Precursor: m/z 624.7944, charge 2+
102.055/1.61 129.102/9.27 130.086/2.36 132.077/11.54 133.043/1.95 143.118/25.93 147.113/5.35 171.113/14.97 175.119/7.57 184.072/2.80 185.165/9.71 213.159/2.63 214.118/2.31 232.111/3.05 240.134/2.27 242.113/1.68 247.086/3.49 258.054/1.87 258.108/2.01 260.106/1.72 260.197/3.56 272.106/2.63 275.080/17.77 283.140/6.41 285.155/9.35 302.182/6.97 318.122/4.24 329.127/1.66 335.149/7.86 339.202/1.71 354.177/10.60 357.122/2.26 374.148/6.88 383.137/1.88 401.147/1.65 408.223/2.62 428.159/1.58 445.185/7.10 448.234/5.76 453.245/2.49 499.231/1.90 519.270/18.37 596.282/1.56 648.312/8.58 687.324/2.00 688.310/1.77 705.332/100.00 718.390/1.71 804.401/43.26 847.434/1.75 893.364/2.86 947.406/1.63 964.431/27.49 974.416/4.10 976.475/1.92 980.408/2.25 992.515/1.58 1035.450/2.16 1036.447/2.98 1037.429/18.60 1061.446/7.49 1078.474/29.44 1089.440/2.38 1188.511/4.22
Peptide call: AVNC(+57.02)VGEAIC(+57.02)R
Probability: 0.99
Not ruled out: nothing close
Modified residues: carbamidomethylation on C4 and carbamidomethylation on C10; Monoisotopic mass: 1247.5751 Da; Matched intensity: 72%; Bond coverage: 9 of 10; Species: Homo sapiens; Neutral mass: 1247.574 Da; Stretches of unproven order: A1-V2
Ions assigned:
102.055/1.61 [immonium E] 129.102/9.27 [?] 130.086/2.36 [?] 132.077/11.54 [?] 133.043/1.95 [immonium C(cam)] 143.118/25.93 [a2] 147.113/5.35 [?] 171.113/14.97 [b2] 175.119/7.57 [y1] 184.072/2.80 [?] 185.165/9.71 [?] 213.159/2.63 [?] 214.118/2.31 [int VN] 232.111/3.05 [int C(+57.02)V-CO] 240.134/2.27 [?] 242.113/1.68 [?] 247.086/3.49 [int NC(+57.02)-CO] 258.054/1.87 [?] 258.108/2.01 [int GEA] 260.106/1.72 [int C(+57.02)V] 260.197/3.56 [?] 272.106/2.63 [?] 275.080/17.77 [int NC(+57.02)] 283.140/6.41 [?] 285.155/9.35 [b3] 302.182/6.97 [?] 318.122/4.24 [y2-NH3] 329.127/1.66 [?] 335.149/7.86 [y2] 339.202/1.71 [?] 354.177/10.60 [?] 357.122/2.26 [?] 374.148/6.88 [int VNC(+57.02)] 383.137/1.88 [?] 401.147/1.65 [?] 408.223/2.62 [?] 428.159/1.58 [b4-NH3] 445.185/7.10 [b4] 448.234/5.76 [y3] 453.245/2.49 [?] 499.231/1.90 [?] 519.270/18.37 [y4] 596.282/1.56 [?] 648.312/8.58 [y5] 687.324/2.00 [y6-H2O] 688.310/1.77 [y6-NH3] 705.332/100.00 [y6] 718.390/1.71 [?] 804.401/43.26 [y7] 847.434/1.75 [?] 893.364/2.86 [?] 947.406/1.63 [y8-NH3] 964.431/27.49 [y8] 974.416/4.10 [?] 976.475/1.92 [?] 980.408/2.25 [?] 992.515/1.58 [?] 1035.450/2.16 [?] 1036.447/2.98 [?] 1037.429/18.60 [?] 1061.446/7.49 [y9-NH3] 1078.474/29.44 [y9] 1089.440/2.38 [?] 1188.511/4.22 [?]

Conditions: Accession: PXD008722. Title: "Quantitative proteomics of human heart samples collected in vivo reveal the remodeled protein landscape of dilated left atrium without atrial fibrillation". Material from Homo sapiens was analysed. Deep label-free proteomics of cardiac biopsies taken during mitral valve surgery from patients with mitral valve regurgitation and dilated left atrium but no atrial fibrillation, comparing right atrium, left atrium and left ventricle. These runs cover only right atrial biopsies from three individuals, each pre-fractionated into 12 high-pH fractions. Sample conditions: material: right atrium biopsy; clinical group: mitral valve regurgitation; fraction: 4. Protease for the digest: trypsin. Acquisition details: instrument Q Exactive, fragmentation HCD.